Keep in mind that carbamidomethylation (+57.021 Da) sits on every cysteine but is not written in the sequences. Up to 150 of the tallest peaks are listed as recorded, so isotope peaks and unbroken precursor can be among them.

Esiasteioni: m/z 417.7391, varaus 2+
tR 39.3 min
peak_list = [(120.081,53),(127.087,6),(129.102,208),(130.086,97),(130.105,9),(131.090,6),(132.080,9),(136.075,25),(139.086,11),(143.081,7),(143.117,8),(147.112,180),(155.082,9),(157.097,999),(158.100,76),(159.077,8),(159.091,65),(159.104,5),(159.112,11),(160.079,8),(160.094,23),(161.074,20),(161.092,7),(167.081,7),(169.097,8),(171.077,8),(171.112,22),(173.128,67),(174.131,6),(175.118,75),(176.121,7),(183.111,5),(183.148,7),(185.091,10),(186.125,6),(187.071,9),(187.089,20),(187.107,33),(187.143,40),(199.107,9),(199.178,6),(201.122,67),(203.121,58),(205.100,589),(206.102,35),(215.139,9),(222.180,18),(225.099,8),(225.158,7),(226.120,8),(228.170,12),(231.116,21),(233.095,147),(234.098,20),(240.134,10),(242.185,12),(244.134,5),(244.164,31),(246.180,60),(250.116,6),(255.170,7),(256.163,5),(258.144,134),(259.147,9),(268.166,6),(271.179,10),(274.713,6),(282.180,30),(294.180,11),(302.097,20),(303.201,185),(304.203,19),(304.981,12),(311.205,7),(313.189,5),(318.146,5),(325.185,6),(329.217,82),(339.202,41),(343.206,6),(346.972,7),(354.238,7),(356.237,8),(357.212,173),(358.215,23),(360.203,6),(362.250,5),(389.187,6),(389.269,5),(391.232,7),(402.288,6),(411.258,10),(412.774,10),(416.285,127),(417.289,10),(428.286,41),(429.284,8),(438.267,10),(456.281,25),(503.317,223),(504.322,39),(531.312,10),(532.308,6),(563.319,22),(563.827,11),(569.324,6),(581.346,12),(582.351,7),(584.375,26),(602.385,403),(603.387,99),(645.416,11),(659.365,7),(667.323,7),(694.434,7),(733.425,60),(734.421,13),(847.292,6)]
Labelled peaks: 129.102 -> y(1)-H2O; 130.086 -> y(1)-NH3; 130.105 -> y(1)-H2O isotope; 131.090 -> y(1)-NH3 isotope; 143.117 -> internal LG-CO; 147.112 -> y(1); 157.097 -> internal GV; 158.100 -> internal GV isotope; 159.104 -> internal GV 2nd isotope; 159.112 -> internal VS-CO; 169.097 -> internal VS-H2O; 171.112 -> internal LG; 173.128 -> internal SL-CO; 174.131 -> internal SL-CO isotope; 183.111 -> internal SL-H2O; 187.107 -> internal VS; 201.122 -> internal SL; 203.121 -> internal MV-CO; 205.100 -> a(2); 206.102 -> a(2) isotope; 228.170 -> y(2)-H2O; 231.116 -> internal MV; 233.095 -> b(2); 234.098 -> b(2) isotope; 240.134 -> internal SLG-H2O; 246.180 -> y(2); 258.144 -> internal SLG; 259.147 -> internal SLG isotope; 303.201 -> y(3); 304.203 -> y(3) isotope; 318.146 -> internal MVS; 357.212 -> internal VSLG; 358.215 -> internal VSLG isotope; 503.317 -> y(5); 504.322 -> y(5) isotope; 584.375 -> y(6)-H2O; 602.385 -> y(6); 603.387 -> y(6) isotope; 733.425 -> y(7)
Ranking:
  TMVSLGVK 99%
Modifications: none
Formula: C36H67N9O11S
Error: -5.3 ppm
Share of listed intensity explained: 77%
Bond coverage: 6 of 7
From protein: General transcription factor IIH subunit 1 (Gtf2h1, Q9DBA9)
Location: 255-262
Protein's organism: Mus musculus
Precursor neutral mass: 833.464 Da

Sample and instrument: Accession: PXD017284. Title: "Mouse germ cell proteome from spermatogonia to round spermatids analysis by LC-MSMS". The sample derives from Mus musculus. The protease used was trypsin. The peptide ions were fragmented by HCD; the mass spectrometer was Q Exactive HF.